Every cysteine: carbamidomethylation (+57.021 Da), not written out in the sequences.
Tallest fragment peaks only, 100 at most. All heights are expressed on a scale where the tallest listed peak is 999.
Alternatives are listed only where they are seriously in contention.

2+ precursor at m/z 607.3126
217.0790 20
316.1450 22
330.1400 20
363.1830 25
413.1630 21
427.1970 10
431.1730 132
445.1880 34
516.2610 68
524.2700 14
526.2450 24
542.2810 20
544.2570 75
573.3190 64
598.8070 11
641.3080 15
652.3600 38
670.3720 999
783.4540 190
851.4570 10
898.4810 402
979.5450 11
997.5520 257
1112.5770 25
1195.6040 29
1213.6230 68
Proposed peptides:
  TDVDLPPLSEK (prob. 99%)
PTMs: none
Backbone bonds with an ion: 7 of 10
Source protein: Pyruvate kinase (PDIGIT_LOCUS9029, A0A9W4UGU4)
Protein positions: 197-207
Taxon: Periconia digitata
Neutral mass: 1212.611 Da
Peak identities: b2 217.0790 | b3 316.1450 | y3 363.1830 | b4-H2O 413.1630 | b4 431.1730 | a5 516.2610 | internal-PPLSE 524.2700 | b5-H2O 526.2450 | b5 544.2570 | y5 573.3190 | prec-NH3²⁺ 598.8070 | b6 641.3080 | y6-H2O 652.3600 | y6 670.3720 | y7 783.4540 | y8 898.4810 | y9-H2O 979.5450 | y9 997.5520 | y10 1112.5770 | prec 1213.6230

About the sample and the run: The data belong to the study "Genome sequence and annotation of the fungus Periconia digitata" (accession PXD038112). The sample under study is from Periconia digitata. The sample: strain: Y3 (CNCM I-4278); material: mycelium. The peptides result from digestion with trypsin. Instrument: timsTOF Pro.